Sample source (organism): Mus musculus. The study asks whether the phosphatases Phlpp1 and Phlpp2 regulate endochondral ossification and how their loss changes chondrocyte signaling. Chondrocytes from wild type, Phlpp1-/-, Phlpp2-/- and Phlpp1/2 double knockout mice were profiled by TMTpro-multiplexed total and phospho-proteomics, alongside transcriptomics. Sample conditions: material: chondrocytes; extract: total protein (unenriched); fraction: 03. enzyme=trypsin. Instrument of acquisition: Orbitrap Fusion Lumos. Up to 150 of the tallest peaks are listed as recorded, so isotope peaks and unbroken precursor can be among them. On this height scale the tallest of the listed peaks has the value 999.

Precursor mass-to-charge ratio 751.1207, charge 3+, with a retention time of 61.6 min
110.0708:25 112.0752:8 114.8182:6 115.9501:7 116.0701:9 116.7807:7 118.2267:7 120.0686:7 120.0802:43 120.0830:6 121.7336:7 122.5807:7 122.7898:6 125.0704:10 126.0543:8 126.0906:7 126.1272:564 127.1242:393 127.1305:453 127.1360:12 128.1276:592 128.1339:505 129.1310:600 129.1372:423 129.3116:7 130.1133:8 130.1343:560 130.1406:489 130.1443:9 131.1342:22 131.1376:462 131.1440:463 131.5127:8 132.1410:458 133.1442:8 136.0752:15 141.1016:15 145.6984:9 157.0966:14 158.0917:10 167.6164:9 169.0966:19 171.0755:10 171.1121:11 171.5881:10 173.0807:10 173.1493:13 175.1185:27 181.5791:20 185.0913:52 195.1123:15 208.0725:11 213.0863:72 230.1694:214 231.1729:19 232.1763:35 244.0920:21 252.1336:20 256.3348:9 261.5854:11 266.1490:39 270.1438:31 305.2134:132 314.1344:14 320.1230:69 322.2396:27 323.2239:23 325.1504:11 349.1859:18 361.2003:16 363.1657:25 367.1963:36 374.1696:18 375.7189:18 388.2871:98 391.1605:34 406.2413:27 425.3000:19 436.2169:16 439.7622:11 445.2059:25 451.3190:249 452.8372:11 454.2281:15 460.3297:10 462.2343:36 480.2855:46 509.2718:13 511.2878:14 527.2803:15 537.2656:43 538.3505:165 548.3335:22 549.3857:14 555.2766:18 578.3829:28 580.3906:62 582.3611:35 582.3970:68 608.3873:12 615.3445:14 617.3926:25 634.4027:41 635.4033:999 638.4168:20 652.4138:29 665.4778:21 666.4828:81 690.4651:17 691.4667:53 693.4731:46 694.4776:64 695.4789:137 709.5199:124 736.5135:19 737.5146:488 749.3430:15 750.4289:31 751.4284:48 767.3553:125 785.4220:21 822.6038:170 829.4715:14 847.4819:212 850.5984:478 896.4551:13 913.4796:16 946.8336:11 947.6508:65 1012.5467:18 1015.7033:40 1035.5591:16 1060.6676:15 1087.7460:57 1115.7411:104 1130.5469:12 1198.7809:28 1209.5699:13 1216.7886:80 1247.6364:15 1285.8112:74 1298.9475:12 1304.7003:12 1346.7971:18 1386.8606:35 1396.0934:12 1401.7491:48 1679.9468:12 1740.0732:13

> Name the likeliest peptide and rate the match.
[TMTpro]-K[TMTpro]LPPATSTPDPSK[TMTpro] - 99%

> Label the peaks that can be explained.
{"635.4033": "y3", "129.1310": "reporter", "128.1276": "reporter", "126.1272": "reporter", "130.1343": "reporter", "128.1339": "reporter", "130.1406": "reporter", "737.5146": "b1", "850.5984": "b2", "131.1440": "reporter", "131.1376": "reporter", "132.1410": "reporter", "127.1305": "reporter", "129.1372": "reporter", "127.1242": "reporter", "451.3190": "y1", "847.4819": "y5", "822.6038": "a2", "538.3505": "y2", "305.2134": "whole tag", "709.5199": "a1", "1115.7411": "b5", "1216.7886": "b6", "1285.8112": "b7-H2O", "213.0863": "int. PD", "947.6508": "b3", "1087.7460": "a5", "185.0913": "int. PS", "1401.7491": "y11", "266.1490": "int. PPA", "367.1963": "int. PPAT", "1386.8606": "b8-H2O", "270.1438": "int. PAT", "652.4138": "b7^2", "1198.7809": "b6-H2O", "617.3926": "y3-H2O", "131.1342": "reporter", "252.1336": "int. PAT-H2O", "169.0966": "int. PA", "555.2766": "int. PPATST", "375.7189": "y4^2", "1035.5591": "y7", "141.1016": "int. PA-CO", "195.1123": "int. PP", "454.2281": "int. PPATS", "314.1344": "int. TPD", "829.4715": "y5-H2O", "157.0966": "int. PS-CO", "1304.7003": "y10", "127.1360": "reporter", "130.1443": "reporter", "133.1442": "reporter"}

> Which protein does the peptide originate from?
SH3 domain-containing kinase-binding protein 1 (Sh3kbp1, Q8R550), residues 291 to 303.

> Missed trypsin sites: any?
1: after K1.

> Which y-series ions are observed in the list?
y1, y2, y3, y4, y5, y7, y10 and y11.